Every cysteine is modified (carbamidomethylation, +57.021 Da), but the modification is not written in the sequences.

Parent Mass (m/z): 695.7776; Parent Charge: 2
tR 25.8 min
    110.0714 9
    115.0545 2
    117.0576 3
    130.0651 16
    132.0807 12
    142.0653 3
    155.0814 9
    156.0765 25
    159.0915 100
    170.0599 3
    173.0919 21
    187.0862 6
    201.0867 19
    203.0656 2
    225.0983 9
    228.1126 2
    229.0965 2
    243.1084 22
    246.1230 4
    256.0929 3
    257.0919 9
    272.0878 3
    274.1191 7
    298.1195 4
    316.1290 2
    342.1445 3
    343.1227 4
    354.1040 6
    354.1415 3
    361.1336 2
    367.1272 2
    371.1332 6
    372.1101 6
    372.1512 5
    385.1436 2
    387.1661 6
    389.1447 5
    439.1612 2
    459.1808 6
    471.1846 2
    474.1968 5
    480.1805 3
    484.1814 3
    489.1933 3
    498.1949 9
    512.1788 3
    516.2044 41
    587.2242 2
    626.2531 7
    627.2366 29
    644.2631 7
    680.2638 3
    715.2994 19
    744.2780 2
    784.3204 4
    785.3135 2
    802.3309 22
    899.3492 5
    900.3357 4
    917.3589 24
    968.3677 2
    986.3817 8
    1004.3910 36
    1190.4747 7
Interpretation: AEWSDSAQGSESH
How sure: 0.99
Not ruled out: none
Chemical formula: C56H79N17O25
Theoretical neutral mass: 1389.5433 Da
Share of listed intensity explained: 80%
From protein: HLA class I histocompatibility antigen, alpha chain E (HLA-E, P13747)
Protein positions: 344-356
Observed mass: 1389.541 Da
Order not fixed by the main ion series: A1-E2
Peak labels:
- 110.0714: immonium H
- 156.0765: y1
- 159.0915: immonium W
- 173.0919: a2
- 201.0867: b2
- 203.0656: SD internal
- 225.0983: y2-H2O
- 243.1084: y2
- 246.1230: WS-CO internal
- 274.1191: WS internal
- 298.1195: EW-H2O internal
- 316.1290: EW internal
- 354.1415: y3-H2O
- 361.1336: SDSA internal
- 371.1332: WSD-H2O internal
- 372.1512: y3
- 387.1661: b3
- 389.1447: WSD internal
- 459.1808: y4
- 474.1968: b4
- 498.1949: y5-H2O
- 516.2044: y5
- 587.2242: y11-NH3++
- 626.2531: y6-H2O
- 627.2366: y6-NH3
- 644.2631: y6
- 715.2994: y7
- 784.3204: y8-H2O
- 802.3309: y8
- 899.3492: y9-H2O
- 900.3357: y9-NH3
- 917.3589: y9
- 986.3817: y10-H2O
- 1004.3910: y10
- 1190.4747: y11

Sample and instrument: Derived from Homo sapiens. The peptide ions were fragmented by HCD.